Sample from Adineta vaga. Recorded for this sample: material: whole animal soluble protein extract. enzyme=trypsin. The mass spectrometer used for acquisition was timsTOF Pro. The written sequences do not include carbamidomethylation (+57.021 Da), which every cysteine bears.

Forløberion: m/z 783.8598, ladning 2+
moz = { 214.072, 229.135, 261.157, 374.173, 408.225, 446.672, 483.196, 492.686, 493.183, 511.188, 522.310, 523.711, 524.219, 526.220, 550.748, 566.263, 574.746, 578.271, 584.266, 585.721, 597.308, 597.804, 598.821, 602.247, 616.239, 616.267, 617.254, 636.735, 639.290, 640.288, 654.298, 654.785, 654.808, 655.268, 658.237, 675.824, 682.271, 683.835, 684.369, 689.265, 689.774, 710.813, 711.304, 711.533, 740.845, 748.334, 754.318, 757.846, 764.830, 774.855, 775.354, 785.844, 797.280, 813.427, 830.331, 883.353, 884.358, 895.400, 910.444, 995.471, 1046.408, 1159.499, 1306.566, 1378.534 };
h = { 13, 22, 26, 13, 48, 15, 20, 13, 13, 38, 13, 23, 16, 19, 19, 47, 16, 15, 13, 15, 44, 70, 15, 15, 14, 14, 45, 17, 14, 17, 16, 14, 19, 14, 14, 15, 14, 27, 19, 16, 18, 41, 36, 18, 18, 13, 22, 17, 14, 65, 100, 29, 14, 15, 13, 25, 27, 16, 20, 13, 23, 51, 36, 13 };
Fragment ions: 775.354 [precursor-17^2], 774.855 [precursor-18^2], 1159.499 [b10], 408.225 [y3], 597.308 [y9^2], 710.813 [b12^2], 511.188 [b5], 1306.566 [b11], 884.358 [b8 isotope], 261.157 [y2], 883.353 [b8], 1046.408 [b9], 523.711 [b9^2], 754.318 [b7], 910.444 [y7-18], 483.196 [a5], 654.808 [y10^2], 684.369 [y5], 813.427 [y6], 639.290 [b6], 493.183 [b5-18]
Putative IDs:
- SNGDHKDEYLFNK (99%)
Modified residues: none
Calculated monoisotopic mass: 1565.7110 Da
Error: -3.8 ppm
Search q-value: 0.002
Order not fixed by the main ion series: S1-G3